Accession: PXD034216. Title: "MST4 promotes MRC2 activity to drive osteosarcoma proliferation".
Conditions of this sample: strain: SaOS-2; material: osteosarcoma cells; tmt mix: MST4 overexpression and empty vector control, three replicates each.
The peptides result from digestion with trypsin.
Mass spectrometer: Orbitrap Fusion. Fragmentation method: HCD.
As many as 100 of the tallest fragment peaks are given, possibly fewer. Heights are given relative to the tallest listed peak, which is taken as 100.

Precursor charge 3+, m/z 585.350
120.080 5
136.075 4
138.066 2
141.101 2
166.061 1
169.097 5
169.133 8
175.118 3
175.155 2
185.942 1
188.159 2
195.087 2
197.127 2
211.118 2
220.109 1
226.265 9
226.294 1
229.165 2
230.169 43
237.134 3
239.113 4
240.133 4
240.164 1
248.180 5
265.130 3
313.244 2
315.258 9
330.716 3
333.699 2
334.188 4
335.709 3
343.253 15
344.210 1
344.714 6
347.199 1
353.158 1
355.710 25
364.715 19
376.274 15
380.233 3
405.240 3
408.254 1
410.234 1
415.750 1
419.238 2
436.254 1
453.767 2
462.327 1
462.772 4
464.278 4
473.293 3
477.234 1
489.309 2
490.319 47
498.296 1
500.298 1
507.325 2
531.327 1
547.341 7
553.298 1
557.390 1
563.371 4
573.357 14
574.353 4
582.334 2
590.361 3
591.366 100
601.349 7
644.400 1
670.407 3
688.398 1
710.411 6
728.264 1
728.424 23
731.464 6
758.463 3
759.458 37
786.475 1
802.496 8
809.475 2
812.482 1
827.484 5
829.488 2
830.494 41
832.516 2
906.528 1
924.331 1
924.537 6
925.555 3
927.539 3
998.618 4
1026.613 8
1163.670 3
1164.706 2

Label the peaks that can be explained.
y1+ (376.274), y4+ (728.424), y4++ (364.715), y5+ (827.484), y6+ (924.537), y6++ (462.772), y7++ (498.296), b1+ (343.253), b2+ (490.319), b3+ (591.366), b5+ (759.458), b6+ (830.494), b7+ (927.539), b8+ (1026.613), b9+ (1163.670), b9++ (582.334), y2-NH3+ (473.293), y4-H2O+ (710.411), y4-H2O++ (355.710), y5-H2O+ (809.475), y5-H2O++ (405.240), y6-H2O+ (906.528), y6-H2O++ (453.767), b3-H2O+ (573.357), b4-H2O+ (670.407), b6-H2O+ (812.482), a1+ (315.258), a2+ (462.327), a3+ (563.371), a5+ (731.464), a6+ (802.496), a8+ (998.618), int(PA-CO) (141.101), int(PA) (169.097), int(PV-CO) (169.133), int(PV) (197.127), int(HT-CO) (211.118), int(VH) (237.134), int(HT) (239.113), int(PAA) (240.133), int(PVH) (334.188), int(HTN) (353.158), int(PAAPV) (436.254), Imm-F (120.080), cleaved tag (230.169)

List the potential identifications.
(tmt)-IFTPAAPVHTNK(tmt)
Estimated confidence: 99%
Next best: none

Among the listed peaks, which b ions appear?
b1, b2, b3, b5, b6, b7, b8 and b9.

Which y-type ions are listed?
y1, y4, y5, y6 and y7.

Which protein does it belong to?
Putative divalent cation/proton antiporter TMEM165 (TMEM165, Q9HC07), residues 71 to 82.